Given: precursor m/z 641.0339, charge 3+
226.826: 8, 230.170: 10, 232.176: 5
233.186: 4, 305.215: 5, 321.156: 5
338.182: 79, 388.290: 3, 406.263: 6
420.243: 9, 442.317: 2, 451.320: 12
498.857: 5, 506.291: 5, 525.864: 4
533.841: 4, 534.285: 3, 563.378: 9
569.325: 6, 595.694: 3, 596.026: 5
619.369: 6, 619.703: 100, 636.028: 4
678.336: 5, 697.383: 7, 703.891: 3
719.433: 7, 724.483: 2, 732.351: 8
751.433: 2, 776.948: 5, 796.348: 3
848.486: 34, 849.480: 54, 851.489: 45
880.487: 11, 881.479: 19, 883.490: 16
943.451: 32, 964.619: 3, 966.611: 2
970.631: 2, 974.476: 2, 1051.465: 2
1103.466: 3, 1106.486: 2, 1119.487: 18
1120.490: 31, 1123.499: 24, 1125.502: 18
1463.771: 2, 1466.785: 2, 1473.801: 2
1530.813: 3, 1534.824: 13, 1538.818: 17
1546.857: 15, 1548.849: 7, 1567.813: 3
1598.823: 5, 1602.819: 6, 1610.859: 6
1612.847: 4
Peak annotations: 451.320 (y1); 442.317 (y2 2+); 498.857 (y3 2+); 563.378 (y4 2+); 751.433 (y7 2+); 420.243 (b1); 534.285 (b2); 796.348 (b4); 719.433 (y7-CH4SO 2+); 732.351 (b4-CH4SO); 974.476 (b6-CH4SO); 506.291 (a2); 619.703 (p-CH4SO 3+); 305.215 (tag ion)
Likeliest peptide: (tmtpro)-DNM(ox)DELK(tmtpro)K(tmtpro) [probable]
Mods: a TMTpro tag on the N-terminus, oxidation on M3, a TMTpro tag on K7 and a TMTpro tag on K8 | Elemental formula: C64[13C]21H144N14[15N]6O26S | Precursor error: -0.5 ppm | Cleavages seen: 6 of 7 | Order not shown by the fragments: M3-D4

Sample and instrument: Protein cleavage by trypsin. The instrument used was Orbitrap Fusion Lumos.